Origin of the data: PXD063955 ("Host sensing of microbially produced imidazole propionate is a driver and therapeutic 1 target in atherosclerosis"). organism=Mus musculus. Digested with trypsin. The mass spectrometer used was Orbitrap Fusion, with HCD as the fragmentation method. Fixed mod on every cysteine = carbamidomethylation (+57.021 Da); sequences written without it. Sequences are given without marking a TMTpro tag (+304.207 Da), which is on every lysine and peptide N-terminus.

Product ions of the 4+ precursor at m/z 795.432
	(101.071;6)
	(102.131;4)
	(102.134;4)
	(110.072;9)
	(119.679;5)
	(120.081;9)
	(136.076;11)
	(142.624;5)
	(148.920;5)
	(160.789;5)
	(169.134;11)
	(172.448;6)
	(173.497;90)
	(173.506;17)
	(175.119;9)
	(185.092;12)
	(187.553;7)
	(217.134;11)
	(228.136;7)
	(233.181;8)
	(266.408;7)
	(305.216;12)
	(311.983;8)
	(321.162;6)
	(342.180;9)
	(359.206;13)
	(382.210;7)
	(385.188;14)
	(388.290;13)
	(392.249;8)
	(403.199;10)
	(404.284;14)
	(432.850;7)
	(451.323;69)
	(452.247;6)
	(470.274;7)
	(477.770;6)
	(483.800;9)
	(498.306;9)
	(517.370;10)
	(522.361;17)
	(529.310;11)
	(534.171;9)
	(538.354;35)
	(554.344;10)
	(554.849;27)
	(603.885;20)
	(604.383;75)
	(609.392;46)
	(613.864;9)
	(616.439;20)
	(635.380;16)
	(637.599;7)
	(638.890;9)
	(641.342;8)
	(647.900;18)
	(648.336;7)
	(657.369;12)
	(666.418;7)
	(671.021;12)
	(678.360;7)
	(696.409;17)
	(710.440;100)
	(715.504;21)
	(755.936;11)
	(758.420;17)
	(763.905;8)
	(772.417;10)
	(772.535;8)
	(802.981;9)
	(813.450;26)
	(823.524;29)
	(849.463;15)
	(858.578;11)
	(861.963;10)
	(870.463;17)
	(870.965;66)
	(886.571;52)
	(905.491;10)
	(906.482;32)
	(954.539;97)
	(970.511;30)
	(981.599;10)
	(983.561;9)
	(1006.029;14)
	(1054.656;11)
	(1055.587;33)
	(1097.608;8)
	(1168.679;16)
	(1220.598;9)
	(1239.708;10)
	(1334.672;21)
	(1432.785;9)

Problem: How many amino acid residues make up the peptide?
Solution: A total of 24 residues.

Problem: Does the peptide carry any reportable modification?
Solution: None.

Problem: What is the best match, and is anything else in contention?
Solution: KEELVSSEDDAQALTPVTQGLPSR
Conf.: secure

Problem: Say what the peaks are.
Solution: 175.12: y1 | 359.21: y3 | 529.31: y5 | 657.37: y6 | 758.42: y7 | 954.54: y9 | 477.77: y9(2+) | 1055.59: y10 | 1168.68: y11 | 1239.71: y12 | 498.31: b3(2+) | 554.85: b4(2+) | 604.38: b5(2+) | 647.90: b6(2+) | 755.94: b8(2+) | 813.45: b9(2+) | 870.97: b10(2+) | 906.48: b11(2+) | 970.51: b12(2+) | 1006.03: b13(2+) | 342.18: y3-NH3 | 228.14: y4-NH3(2+) | 638.89: b6-H2O(2+) | 861.96: b10-H2O(2+) | 101.07: immonium Q | 305.22: intact tag

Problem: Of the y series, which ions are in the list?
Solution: y1, y3, y5, y6, y7, y9, y10, y11 and y12.

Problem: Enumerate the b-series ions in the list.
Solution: b3, b4, b5, b6, b8, b9, b10, b11, b12 and b13.

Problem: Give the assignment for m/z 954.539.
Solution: m/z 954.539 is assigned as y9, that is, the last 9 residues (PVTQGLPSR), charge 1+.

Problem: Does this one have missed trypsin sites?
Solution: It contains 1, located after K1.